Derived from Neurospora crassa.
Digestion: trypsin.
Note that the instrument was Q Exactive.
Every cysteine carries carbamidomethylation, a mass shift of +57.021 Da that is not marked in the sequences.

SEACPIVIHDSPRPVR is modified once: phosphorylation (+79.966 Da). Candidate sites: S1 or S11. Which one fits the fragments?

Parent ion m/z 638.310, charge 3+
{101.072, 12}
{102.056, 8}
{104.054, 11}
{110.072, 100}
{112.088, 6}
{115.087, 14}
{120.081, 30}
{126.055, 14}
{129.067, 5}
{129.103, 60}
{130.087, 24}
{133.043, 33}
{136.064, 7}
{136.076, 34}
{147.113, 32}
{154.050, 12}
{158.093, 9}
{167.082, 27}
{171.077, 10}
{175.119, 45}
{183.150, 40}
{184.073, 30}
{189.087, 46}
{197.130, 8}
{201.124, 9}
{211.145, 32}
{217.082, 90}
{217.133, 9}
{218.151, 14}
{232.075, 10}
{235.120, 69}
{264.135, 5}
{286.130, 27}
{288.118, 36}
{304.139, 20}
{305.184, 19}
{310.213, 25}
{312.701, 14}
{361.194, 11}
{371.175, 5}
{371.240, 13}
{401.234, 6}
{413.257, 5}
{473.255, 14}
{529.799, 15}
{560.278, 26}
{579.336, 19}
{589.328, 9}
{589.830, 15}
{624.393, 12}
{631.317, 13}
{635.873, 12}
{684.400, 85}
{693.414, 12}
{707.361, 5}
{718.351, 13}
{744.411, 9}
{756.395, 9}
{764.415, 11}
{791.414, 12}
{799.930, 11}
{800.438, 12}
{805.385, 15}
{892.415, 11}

The residue carrying it is S11: SEACPIVIHDS[Phospho]PRPVR. A fit to b2 at 217.082 and b3 at 288.118 is obtained with S11 and not with S1.

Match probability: 99%
Matched peaks: E immonium 102.056; H immonium 110.072; R-NH3 immonium 112.088; C(cam) immonium 133.043; y1-NH3 158.093; y1 175.119; a2 189.087; b2 217.082; b3 288.118; internal PIV 310.213; y5++ 312.701; internal CPI 371.175; y3 371.240; y8-H3PO4++ 473.255; y9-H3PO4++ 529.799; y10-H3PO4++ 579.336; y5 624.393; y11-H3PO4++ 635.873; y12-H3PO4++ 684.400; y6-H3PO4 693.414; y13-H3PO4++ 764.415; y14-H3PO4++ 799.930; y14-H3PO4++ isotope 800.438